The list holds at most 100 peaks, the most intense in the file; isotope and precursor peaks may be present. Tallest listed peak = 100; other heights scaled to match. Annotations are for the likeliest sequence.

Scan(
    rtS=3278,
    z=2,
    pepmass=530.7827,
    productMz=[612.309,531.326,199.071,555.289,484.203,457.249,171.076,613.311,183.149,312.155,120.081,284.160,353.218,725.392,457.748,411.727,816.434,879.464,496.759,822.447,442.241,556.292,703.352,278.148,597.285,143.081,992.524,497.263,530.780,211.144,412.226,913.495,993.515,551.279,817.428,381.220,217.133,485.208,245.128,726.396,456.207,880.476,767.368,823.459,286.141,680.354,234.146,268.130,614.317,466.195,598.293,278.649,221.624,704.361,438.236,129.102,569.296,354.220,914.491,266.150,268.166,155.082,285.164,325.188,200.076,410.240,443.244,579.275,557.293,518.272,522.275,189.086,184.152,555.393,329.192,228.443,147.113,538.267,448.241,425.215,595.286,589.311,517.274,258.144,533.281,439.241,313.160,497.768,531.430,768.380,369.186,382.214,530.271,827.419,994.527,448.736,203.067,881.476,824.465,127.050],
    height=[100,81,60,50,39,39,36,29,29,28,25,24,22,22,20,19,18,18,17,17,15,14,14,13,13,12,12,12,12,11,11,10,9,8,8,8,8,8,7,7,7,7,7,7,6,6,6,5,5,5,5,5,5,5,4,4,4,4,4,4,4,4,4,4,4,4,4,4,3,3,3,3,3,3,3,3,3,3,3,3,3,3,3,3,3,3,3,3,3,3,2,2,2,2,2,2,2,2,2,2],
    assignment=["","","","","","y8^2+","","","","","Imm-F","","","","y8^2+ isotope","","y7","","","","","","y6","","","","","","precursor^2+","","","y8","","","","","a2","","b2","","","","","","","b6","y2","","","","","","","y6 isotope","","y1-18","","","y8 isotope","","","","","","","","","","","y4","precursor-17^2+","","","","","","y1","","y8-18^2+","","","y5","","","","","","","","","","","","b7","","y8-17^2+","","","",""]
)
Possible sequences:
1. FPLNAHFSK, 99%
Elemental formula: C51H73N13O12
Bonds covered: 8 of 8
Neutral mass: 1059.551 Da
Stretches of unproven order: none

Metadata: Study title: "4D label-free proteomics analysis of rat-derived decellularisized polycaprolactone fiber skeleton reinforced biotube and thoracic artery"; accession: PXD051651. The sample analysed here came from Rattus norvegicus. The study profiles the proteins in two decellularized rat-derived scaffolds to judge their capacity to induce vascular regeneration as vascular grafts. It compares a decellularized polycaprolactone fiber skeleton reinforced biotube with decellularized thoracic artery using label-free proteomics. The sample: material: decellularized polycaprolactone fiber reinforced biotube. Proteolysis: trypsin. Fragmentation by HCD; spectra measured on Orbitrap Fusion.